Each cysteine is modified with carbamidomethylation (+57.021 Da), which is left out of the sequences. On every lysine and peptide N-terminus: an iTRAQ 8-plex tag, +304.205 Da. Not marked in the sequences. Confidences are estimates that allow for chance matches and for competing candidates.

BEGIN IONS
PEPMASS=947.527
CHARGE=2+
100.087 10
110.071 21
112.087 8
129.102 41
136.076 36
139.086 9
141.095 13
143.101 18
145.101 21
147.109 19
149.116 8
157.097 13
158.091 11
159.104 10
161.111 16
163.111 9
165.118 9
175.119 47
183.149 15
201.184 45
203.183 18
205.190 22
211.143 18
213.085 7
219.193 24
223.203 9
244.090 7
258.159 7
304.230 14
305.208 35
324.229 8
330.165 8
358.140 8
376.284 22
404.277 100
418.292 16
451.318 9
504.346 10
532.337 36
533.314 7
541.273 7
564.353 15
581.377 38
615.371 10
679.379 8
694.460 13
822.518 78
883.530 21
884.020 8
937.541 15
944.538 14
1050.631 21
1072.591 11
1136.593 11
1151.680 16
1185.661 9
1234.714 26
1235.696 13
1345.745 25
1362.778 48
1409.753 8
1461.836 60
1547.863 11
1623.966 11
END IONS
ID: VQM[+15.9949]TLDQLPLLM[+15.9949]R
How sure: probable
Modifications: oxidation on M3 and oxidation on M12 | Formula: C75[13C]7H144N21[15N]O24S2 | Intensity explained: 37% | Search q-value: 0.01 | Taxon: Phaeodactylum tricornutum | Observed mass: 1893.039 Da | Order not shown by the fragments: T4-Q7, L8-M12
Fragment matches: 175.119 (y_1), 404.277 (b_1), 532.337 (b_2), 679.379 (b_3), 1136.593 (b_7), 158.091 (y_1-17), 581.377 (y_5-64), 694.460 (y_6-64), 822.518 (y_7-64), 937.541 (y_8-64), 1050.631 (y_9-64), 1151.680 (y_10-64), 944.538 (b_6-64), 1072.591 (b_7-64), 376.284 (a_1), 504.346 (a_2), 112.087 (Imm-R-17)

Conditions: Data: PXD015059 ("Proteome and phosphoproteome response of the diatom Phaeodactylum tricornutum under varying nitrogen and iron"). The origin of the sample is Phaeodactylum tricornutum. The sample: material: cells. Proteolysis was carried out with trypsin. The spectra were recorded on LTQ Orbitrap Velos.